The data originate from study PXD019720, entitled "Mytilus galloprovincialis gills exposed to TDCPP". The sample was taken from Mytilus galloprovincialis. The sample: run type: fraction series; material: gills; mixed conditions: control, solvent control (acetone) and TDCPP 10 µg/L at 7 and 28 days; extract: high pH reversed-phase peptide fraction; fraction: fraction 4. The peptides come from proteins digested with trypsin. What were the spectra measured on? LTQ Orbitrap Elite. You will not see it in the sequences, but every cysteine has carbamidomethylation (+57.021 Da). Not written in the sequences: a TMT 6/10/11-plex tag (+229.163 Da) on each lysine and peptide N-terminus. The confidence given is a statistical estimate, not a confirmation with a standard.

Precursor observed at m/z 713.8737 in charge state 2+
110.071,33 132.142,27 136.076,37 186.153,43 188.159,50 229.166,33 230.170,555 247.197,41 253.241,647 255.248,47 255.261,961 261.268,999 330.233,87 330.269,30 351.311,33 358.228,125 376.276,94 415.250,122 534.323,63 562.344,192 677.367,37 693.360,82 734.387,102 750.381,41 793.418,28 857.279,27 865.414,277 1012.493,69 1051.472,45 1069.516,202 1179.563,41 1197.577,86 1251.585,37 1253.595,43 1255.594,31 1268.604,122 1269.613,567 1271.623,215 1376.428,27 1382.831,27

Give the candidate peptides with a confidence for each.
QGFMGDGEK - high

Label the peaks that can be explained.
- 230.170: cleaved tag
- 330.233: a1
- 358.228: b1
- 376.276: y1
- 415.250: b2
- 534.323: a3
- 562.344: y3
- 677.367: y4
- 693.360: b4
- 734.387: y5
- 750.381: b5
- 865.414: b6
- 1012.493: y7
- 1051.472: b8
- 1069.516: y8

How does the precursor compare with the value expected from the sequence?
The theoretical value, m/z 713.8737, yields a relative error of 0.0 ppm.

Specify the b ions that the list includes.
b1, b2, b4, b5, b6 and b8.